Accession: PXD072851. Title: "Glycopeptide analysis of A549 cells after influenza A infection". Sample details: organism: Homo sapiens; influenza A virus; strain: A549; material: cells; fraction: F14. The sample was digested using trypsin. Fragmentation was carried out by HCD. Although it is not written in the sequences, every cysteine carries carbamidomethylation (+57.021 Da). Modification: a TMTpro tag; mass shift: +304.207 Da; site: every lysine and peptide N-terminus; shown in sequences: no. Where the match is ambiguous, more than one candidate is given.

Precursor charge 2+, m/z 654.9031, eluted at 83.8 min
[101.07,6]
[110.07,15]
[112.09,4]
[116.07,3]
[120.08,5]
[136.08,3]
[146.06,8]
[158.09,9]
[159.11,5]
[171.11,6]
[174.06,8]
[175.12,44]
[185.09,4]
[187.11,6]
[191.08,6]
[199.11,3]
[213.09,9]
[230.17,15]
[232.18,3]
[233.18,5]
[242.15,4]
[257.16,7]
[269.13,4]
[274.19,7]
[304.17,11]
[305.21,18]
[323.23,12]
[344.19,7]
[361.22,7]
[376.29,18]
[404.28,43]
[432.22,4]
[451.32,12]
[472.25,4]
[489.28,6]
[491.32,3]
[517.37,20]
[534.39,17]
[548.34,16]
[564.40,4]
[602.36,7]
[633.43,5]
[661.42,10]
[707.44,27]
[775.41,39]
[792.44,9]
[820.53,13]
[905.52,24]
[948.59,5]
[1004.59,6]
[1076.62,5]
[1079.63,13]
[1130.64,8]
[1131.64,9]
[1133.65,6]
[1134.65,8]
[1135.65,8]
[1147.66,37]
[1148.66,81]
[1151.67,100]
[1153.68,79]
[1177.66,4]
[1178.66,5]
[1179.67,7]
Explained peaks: y1 +R = 175.12, y2 +V = 274.19, y3 +S = 361.22, y4 +Q = 489.28, y5 +L = 602.36, y6 +W[Trp->Kynurenin] = 792.44, y7 +I = 905.52, b1 +V = 404.28, b2 +I = 517.37, b3 +W[Trp->Kynurenin] = 707.44, b4 +L = 820.53, b5 +Q = 948.59, y1-NH3 = 158.09, y2-NH3 = 257.16, y3-NH3 = 344.19, y4-NH3 = 472.25, y6-NH3 = 775.41, a1 = 376.29, internal W[Trp->Kynurenin]LQ = 432.22, immonium Q = 101.07, immonium R-NH3 = 112.09, tag ion = 305.21
What it could be:
* VIW[Trp->Kynurenin]LQSVR - 90%
Elemental formula: C54[13C]7H102N14[15N]2O15 | Theoretical neutral mass: 1307.7886 Da | Precursor error: +2.3 ppm | Intensity explained: 36% | Cleavages seen: 7 of 7 | Protein match: Chaperone Ric-8A (RIC8A, Q9NPQ8) | Protein's organism: Homo sapiens | Stretches of unproven order: none